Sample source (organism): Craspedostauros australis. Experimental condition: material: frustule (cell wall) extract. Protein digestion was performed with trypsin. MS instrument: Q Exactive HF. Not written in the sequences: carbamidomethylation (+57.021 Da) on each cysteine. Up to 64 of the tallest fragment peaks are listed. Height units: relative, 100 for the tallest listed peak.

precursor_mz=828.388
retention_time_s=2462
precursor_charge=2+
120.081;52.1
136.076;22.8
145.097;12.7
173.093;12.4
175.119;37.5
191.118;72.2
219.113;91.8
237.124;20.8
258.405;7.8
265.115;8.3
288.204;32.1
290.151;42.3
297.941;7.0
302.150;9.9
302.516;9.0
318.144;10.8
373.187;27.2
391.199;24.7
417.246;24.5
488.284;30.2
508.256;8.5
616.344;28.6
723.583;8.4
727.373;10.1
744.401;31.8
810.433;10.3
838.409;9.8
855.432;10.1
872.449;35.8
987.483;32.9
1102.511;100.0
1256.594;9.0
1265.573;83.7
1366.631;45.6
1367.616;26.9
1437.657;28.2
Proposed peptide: AFATYDDQQQAELR
Match confidence: 0.99
Calculated mass: 1654.7587 Da
Matched intensity: 86%
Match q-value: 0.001
Protein match: CoA carboxyltransferase C-terminal domain-containing protein (CAUS1442_LOCUS13583, A0A7S0F6B4)
Location: 240-253
Species: Craspedostauros australis
Order not fixed by the main ion series: A1-F2
Ion assignments: y1 (175.119), y2 (288.204), y3 (417.246), y4 (488.284), y5 (616.344), y6 (744.401), y7 (872.449), y8 (987.483), y9 (1102.511), y10 (1265.573), y11 (1366.631), y12 (1437.657), b2 (219.113), b3 (290.151), b4 (391.199), y6-NH3 (727.373), y7-NH3 (855.432), b4-H2O (373.187), a2 (191.118), internal-AT-CO (145.097), internal-AT (173.093), immonium F (120.081), immonium Y (136.076)